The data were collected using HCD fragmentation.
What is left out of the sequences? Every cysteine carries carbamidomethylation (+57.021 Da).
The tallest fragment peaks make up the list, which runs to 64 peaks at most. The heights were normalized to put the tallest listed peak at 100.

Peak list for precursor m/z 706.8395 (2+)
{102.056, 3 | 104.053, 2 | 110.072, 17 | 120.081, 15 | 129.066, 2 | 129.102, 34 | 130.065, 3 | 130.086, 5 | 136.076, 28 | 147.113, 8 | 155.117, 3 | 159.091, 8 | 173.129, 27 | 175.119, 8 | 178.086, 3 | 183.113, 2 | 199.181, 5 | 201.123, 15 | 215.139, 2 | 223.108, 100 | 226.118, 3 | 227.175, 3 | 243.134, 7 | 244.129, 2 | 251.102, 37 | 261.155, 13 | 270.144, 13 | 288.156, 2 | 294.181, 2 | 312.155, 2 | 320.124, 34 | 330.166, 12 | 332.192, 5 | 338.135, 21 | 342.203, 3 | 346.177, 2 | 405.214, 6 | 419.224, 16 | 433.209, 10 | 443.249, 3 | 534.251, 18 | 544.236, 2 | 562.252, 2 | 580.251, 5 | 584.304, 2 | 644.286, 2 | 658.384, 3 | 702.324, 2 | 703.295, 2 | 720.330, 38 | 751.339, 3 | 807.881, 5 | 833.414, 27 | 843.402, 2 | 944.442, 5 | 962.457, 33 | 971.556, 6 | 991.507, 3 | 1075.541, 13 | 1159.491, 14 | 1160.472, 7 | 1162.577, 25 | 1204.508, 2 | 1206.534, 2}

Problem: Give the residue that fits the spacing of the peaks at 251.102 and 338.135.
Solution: They sit 87.033 apart, and that matches serine (S) (residue mass 87.032).

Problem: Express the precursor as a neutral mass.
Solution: Neutral mass: 1411.664 Da; formula: (m/z − 1.00728) × 2.

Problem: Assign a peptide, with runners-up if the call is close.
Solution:
  SYSIEIWDSANK (prob. 99%)

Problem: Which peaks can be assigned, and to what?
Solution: 102.056 imm. E, 129.102 y1-18, 130.086 y1-17, 136.076 imm. Y, 147.113 y1, 159.091 imm. W, 173.129 int(SI-28), 183.113 int(SI-18), 201.123 int(SI), 215.139 int(IE-28), 223.108 a2, 243.134 int(IE), 244.129 y2-17, 251.102 b2, 261.155 y2, 312.155 int(SIE-18), 320.124 b3-18, 330.166 int(SIE), 332.192 y3, 338.135 b3, 419.224 y4, 433.209 b4-18, 443.249 int(SIEI), 534.251 y5, 544.236 int(EIWD), 562.252 b5-18, 702.324 y6-18, 720.330 y6, 833.414 y7, 944.442 y8-18, 962.457 y8, 1075.541 y9, 1162.577 y10